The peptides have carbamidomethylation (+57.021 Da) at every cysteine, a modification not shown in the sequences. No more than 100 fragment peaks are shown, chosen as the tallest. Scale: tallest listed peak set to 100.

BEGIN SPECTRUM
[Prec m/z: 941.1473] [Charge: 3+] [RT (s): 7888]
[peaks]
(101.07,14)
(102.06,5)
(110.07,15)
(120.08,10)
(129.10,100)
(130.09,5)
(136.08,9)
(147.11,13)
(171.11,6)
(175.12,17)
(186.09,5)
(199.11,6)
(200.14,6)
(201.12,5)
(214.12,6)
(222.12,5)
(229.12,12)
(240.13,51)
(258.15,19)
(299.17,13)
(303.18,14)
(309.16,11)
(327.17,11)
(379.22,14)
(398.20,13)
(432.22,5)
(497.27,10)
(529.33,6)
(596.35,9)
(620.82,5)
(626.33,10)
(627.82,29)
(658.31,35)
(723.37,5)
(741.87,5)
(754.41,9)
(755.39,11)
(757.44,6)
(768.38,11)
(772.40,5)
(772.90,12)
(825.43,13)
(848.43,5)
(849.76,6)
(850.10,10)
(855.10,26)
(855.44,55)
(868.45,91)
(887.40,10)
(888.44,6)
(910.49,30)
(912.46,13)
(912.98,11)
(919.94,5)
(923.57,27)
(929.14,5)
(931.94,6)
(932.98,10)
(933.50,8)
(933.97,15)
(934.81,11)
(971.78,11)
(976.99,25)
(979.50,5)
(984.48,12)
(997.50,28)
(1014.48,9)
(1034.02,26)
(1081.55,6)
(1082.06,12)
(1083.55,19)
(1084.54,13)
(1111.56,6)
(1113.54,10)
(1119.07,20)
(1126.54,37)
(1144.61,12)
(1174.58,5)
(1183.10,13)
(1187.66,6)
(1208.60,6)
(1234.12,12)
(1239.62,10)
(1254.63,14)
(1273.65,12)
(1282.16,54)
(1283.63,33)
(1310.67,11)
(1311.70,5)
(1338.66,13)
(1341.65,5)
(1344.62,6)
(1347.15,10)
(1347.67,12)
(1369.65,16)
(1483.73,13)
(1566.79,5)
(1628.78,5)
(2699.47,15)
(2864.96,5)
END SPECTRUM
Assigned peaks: 101.07 [Imm-Q]; 102.06 [Imm-E]; 171.11 [internal AV]; 175.12 [y1]; 199.11 [internal PT]; 201.12 [internal VE-CO]; 229.12 [internal VE]; 240.13 [b2-H2O]; 258.15 [b2]; 299.17 [internal QAV]; 303.18 [y2]; 309.16 [internal PTQ-H2O]; 327.17 [internal PTQ]; 398.20 [internal PTQA]; 432.22 [y3]; 497.27 [internal PTQAV]; 627.82 [y10++]; 658.31 [y5]; 741.87 [y12++]; 754.41 [b7]; 855.10 [y22+++]; 855.44 [y14++]; 868.45 [y7]; 912.46 [b16++]; 934.81 [p-H2O+++]; 976.99 [b17++]; 984.48 [y16++]; 997.50 [y8]; 1034.02 [y17++]; 1082.06 [b19++]; 1083.55 [y18++]; 1111.56 [b10]; 1119.07 [y19++]; 1126.54 [y9]; 1174.58 [y20-NH3++]; 1183.10 [y20++]; 1239.62 [b11]; 1254.63 [y10]; 1273.65 [y22-NH3++]; 1282.16 [y22++]; 1369.65 [y11]; 1566.79 [b14]
ID: KEPTQAVVEEQVLDKEEPLPEEQR via the M+1 peak
Chance of being right: 90%
Modifications: none
Bonds covered: 18 of 23
From protein: Band 4.1-like protein 2 (EPB41L2, O43491)
Position in protein: 100-123
Taxon: Homo sapiens
Observed mass: 2820.420 Da (M+1 peak)
Stretches of unproven order: K1-E2, P3-T4, P18-L19, P20-E21

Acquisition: The sample is from Homo sapiens. Proteins were proteolysed with trypsin. The technique used to fragment the peptides was HCD.